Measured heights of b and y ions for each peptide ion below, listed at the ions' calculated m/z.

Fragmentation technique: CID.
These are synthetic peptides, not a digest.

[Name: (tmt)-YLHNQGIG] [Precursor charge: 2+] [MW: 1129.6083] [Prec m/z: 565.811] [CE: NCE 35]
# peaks
374.203 [20] <y4>
379.213 [70] <b4^2>
443.243 [300] <b5^2>
471.753 [820] <b6^2>
488.246 [40] <y5>
506.318 [90] <b2>
528.295 [1000] <b7^2>
625.305 [20] <y6>
643.377 [130] <b3>
757.419 [90] <b4>
//

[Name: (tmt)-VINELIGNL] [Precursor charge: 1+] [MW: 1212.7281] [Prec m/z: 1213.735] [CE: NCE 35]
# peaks
442.323 [70] <b2>
556.366 [110] <b3>
685.408 [550] <b4>
798.492 [880] <b5>
885.504 [10] <y8>
911.576 [1000] <b6>
968.598 [290] <b7>
1082.641 [460] <b8>
//

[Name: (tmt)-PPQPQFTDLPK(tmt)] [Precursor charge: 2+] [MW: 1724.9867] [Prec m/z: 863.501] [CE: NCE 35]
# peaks
376.276 [300] <y1>
473.328 [430] <y2>
475.281 [10] <y6^2>
552.334 [270] <b3>
586.413 [610] <y3>
587.837 [180] <y8^2>
701.440 [40] <y4>
777.446 [50] <b5>
802.487 [50] <y5>
924.514 [40] <b6>
949.556 [40] <y6>
1025.562 [50] <b7>
1140.589 [1000] <b8>
1174.667 [250] <y8>
1253.673 [270] <b9>
1399.778 [100] <y10>
//

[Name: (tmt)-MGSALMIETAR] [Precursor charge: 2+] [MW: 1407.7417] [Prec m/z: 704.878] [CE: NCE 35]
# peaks
246.156 [103] <y2>
347.204 [517] <y3>
360.689 [69] <y6^2>
361.211 [276] <b1>
418.232 [207] <b2>
476.246 [207] <y4>
505.264 [276] <b3>
524.776 [34] <y10^2>
576.301 [414] <b4>
589.330 [207] <y5>
689.385 [759] <b5>
720.371 [241] <y6>
820.426 [1000] <b6>
833.455 [207] <y7>
904.492 [310] <y8>
933.510 [621] <b7>
991.524 [172] <y9>
1048.546 [862] <y10>
1062.552 [759] <b8>
1163.600 [138] <b9>
1234.637 [379] <b10>
//

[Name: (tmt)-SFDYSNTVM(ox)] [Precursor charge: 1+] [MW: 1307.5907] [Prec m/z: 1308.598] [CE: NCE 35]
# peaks
464.271 [30] <b2>
579.298 [510] <b3>
742.361 [180] <b4>
829.393 [150] <b5>
943.436 [260] <b6>
1044.484 [510] <b7>
1143.552 [1000] <b8>
//

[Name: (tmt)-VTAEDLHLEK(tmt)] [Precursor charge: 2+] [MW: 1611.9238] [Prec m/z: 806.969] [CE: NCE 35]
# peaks
329.239 [120] <b1>
376.276 [250] <y1>
430.286 [110] <b2>
498.272 [20] <b7^2>
501.323 [70] <b3>
505.318 [240] <y2>
554.814 [30] <b8^2>
556.811 [10] <y7^2>
618.402 [300] <y3>
619.335 [120] <b9^2>
630.366 [190] <b4>
642.854 [50] <y9^2>
745.393 [1000] <b5>
755.461 [360] <y4>
858.477 [280] <b6>
868.545 [710] <y5>
983.572 [190] <y6>
995.536 [270] <b7>
1108.620 [180] <b8>
1112.615 [100] <y7>
1183.652 [90] <y8>
1237.663 [210] <b9>
1284.700 [260] <y9>
//

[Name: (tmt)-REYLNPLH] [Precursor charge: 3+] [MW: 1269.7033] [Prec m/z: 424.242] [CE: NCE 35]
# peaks
156.077 [170] <y1>
339.692 [10] <b3^2>
366.214 [10] <y3>
378.706 [50] <y6^2>
396.234 [30] <b4^2>
453.256 [160] <b5^2>
480.257 [10] <y4>
501.782 [350] <b6^2>
558.324 [1000] <b7^2>
//

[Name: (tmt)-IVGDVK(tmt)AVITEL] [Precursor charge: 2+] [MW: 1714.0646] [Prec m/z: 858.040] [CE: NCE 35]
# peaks
343.254 [140] <b1>
442.323 [80] <b2>
475.276 [10] <y4>
499.344 [50] <b3>
535.852 [180] <b6^2>
551.358 [10] <y8^2>
571.371 [400] <b7^2>
614.371 [590] <b4>
620.905 [940] <b8^2>
637.382 [20] <y10^2>
645.382 [10] <y6>
677.447 [930] <b9^2>
686.916 [30] <y11^2>
713.440 [110] <b5>
727.971 [660] <b10^2>
792.492 [1000] <b11^2>
1002.640 [90] <y7>
1070.697 [40] <b6>
1101.708 [300] <y8>
1141.734 [30] <b7>
1216.735 [20] <y9>
1240.803 [30] <b8>
1273.756 [140] <y10>
1353.887 [20] <b9>
1372.825 [150] <y11>
1454.935 [10] <b10>
//